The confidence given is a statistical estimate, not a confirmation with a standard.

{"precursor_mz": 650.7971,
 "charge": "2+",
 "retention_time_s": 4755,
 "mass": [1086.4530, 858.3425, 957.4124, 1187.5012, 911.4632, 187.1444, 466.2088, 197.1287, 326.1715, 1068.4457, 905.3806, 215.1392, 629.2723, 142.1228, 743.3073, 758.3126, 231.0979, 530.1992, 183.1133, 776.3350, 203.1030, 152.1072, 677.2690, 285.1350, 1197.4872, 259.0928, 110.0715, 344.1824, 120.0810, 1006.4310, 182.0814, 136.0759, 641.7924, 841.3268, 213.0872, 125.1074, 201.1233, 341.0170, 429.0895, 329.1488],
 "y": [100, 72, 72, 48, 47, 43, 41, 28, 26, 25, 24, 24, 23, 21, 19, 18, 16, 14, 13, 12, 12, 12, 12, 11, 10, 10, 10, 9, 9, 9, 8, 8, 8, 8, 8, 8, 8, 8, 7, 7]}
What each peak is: y1+ +Y 182.0814; y2+ +F 329.1488; y3+ +H 466.2088; y4+ +Y 629.2723; y6+ +DN 858.3425; y7+ +V 957.4124; y8+ +E 1086.4530; y9+ +T 1187.5012; b2+ +LT 215.1392; b3+ +E 344.1824; y8-H2O+ 1068.4457; b2-H2O+ 197.1287; b3-H2O+ 326.1715; a2+ 187.1444; precursor-H2O++ 641.7924; internal TE-CO 203.1030; internal TE-H2O 213.0872; internal TE 231.0979; internal HF 285.1350; internal DNYH 530.1992; imm(H) 110.0715; imm(F) 120.0810; imm(Y) 136.0759
Candidate sequences:
1) LTEVDNYHFY | near certain
Modified residues: none; Formula: C61H81N13O19; Monoisotopic mass: 1299.5772 Da; Error: +1.9 ppm; Share of listed intensity explained: 72%; Bond coverage: 8 of 9; Protein: Nuclear factor erythroid 2-related factor 2 (NFE2L2, Q16236); Neutral mass: 1299.580 Da

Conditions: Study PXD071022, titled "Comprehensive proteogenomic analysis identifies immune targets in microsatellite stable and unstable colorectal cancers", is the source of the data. The sample is from Homo sapiens. Take into account that no protease digestion was applied to these peptides. Spectra from Orbitrap Ascend.